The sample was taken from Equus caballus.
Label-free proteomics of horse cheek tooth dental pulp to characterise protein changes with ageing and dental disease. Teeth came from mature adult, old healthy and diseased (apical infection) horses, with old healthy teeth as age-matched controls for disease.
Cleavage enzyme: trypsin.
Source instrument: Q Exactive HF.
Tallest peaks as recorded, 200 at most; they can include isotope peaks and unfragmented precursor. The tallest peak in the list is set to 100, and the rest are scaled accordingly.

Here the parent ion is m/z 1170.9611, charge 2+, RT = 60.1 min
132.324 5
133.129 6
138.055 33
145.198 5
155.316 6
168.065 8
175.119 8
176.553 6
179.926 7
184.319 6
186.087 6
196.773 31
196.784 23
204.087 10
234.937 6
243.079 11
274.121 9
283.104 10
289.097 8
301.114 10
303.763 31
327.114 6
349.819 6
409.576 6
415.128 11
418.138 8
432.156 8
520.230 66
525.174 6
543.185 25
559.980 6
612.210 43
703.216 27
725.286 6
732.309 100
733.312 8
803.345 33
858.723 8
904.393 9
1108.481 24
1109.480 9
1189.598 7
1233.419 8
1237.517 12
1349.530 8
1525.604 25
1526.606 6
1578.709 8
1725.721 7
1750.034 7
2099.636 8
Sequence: C[Pyro-carbamidomethyl]VDGQC[Carbamidomethyl]IC[Carbamidomethyl]QEGFTAPDC[Carbamidomethyl]GQR
Conf.: likely, 75%
Could also be: none of these [unlikely, 25%]
Observed mass: 2339.908 Da
Peak identities: 175.119 y1; 520.230 y4; 732.309 y6; 803.345 y7; 904.393 y8; 1108.481 y10; 1237.517 y11; 1525.604 y13; 243.079 b2; 415.128 b4; 543.185 b5; 703.216 b6; 1233.419 b10; 525.174 b5-H2O; 186.087 GQ internal; 274.121 C[Carbamidomethyl]I internal; 289.097 QC[Carbamidomethyl] internal; 301.114 DGQ internal; 418.138 C[Carbamidomethyl]QE internal; 733.312 y6 iso1; 1109.480 y10 iso1; 1526.606 y13 iso1